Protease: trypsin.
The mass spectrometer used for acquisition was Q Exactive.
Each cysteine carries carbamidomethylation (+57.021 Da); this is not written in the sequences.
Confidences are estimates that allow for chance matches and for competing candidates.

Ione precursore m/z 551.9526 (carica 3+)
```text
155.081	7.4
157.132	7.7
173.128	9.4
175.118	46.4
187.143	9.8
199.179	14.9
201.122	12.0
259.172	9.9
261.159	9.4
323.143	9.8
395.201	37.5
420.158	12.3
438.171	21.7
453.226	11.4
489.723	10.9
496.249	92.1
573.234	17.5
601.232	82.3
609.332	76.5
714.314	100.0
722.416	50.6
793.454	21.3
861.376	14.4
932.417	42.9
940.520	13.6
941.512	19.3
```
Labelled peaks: 175.12 -> y1, 261.16 -> IF internal, 323.14 -> b4, 395.20 -> y3, 420.16 -> b5-H2O, 438.17 -> b5, 496.25 -> y4, 573.23 -> a6, 601.23 -> b6, 609.33 -> y5, 714.31 -> b7, 722.42 -> y6, 793.45 -> y7, 861.38 -> b8, 932.42 -> b9, 940.52 -> y8
Best match: HGGADYIFALLTGYR, probability 99%
Calculated monoisotopic mass: 1652.8311 Da
Share of listed intensity explained: 85%
Backbone bonds with an ion: 10 of 14
Precursor neutral mass: 1652.836 Da
Stretches of unproven order: H1-A4, G13-Y14